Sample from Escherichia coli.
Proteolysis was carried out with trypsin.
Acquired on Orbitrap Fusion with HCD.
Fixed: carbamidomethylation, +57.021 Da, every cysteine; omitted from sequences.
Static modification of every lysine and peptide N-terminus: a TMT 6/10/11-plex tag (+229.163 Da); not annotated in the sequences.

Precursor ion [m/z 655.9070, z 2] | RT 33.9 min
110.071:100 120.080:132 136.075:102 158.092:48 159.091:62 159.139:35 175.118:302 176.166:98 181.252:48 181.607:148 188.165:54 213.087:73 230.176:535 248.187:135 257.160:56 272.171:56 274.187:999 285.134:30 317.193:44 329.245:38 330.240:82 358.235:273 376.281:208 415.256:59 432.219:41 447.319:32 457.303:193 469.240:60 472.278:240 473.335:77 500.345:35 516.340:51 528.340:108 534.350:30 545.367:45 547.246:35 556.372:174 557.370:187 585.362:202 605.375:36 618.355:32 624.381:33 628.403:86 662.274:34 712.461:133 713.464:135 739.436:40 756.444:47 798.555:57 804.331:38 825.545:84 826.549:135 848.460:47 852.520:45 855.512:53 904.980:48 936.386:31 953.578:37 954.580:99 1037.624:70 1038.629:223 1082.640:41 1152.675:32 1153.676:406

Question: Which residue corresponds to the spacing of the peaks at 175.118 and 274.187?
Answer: The residue matching the gap of 99.069 is valine (V), residue mass 99.068.

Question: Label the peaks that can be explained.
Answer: 175.118 y(1) | 274.187 y(2) | 953.578 y(9) | 358.235 b(1) | 457.303 b(2) | 556.372 b(3) | 712.461 b(5) | 825.545 b(6) | 1037.624 b(8) | 158.092 y(1)-NH3 | 257.160 y(2)-NH3 | 469.240 y(4)-NH3 | 330.240 a(1)

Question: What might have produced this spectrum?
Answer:
1) QVVVGLPDVR (secure, 99%)

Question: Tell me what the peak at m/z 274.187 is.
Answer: The ion observed at m/z 274.187 is y(2). It represents the last 2 residues (VR), charge 1+.

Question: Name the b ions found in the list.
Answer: b1, b2, b3, b5, b6 and b8.

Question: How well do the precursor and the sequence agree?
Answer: The computed m/z is 655.9033; the error is therefore +5.6 ppm.

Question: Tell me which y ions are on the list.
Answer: y1, y2 and y9.